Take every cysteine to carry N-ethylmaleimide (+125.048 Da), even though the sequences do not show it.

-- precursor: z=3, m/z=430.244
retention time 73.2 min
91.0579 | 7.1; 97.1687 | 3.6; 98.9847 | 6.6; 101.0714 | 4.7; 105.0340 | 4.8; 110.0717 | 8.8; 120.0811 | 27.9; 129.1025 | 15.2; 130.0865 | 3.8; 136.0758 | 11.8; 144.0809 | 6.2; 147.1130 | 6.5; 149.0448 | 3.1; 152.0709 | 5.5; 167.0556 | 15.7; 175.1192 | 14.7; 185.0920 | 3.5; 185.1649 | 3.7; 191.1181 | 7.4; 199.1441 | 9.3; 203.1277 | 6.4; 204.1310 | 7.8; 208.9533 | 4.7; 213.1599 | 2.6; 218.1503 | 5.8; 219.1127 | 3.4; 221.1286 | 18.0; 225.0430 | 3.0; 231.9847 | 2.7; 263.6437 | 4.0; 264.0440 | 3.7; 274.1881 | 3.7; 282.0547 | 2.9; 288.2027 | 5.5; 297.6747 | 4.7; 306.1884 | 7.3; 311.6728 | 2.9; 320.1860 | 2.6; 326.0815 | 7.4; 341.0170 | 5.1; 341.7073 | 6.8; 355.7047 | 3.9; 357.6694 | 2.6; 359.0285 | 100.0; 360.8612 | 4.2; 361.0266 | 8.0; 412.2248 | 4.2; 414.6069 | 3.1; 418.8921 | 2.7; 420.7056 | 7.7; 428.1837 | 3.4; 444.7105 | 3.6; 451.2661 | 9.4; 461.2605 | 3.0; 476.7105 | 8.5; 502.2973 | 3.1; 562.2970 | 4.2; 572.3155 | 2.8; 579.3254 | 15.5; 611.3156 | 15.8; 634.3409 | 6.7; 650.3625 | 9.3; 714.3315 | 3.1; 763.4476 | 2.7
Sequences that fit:
1) KLHM[Oxidation]LAQYIR - firm
Mods: oxidation on M4; Elemental formula: C58H97N17O14S; Share of listed intensity explained: 20%; Bonds covered: 6 of 9
Peaks accounted for: Imm-Q (101.0714) | Imm-H (110.0717) | Imm-Y (136.0758) | y1 (175.1192) | b4²⁺ (263.6437) | y2 (288.2027) | b5-NH3²⁺ (311.6728) | b5²⁺ (320.1860) | b6²⁺ (355.7047) | y3 (451.2661) | y4-NH3 (562.2970) | y4 (579.3254) | y5 (650.3625) | y6 (763.4476)

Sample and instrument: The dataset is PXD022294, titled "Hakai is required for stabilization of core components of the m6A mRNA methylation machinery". Species of origin: Drosophila melanogaster. For digestion, trypsin was used. MS instrument: Q Exactive Plus | fragmentation: HCD.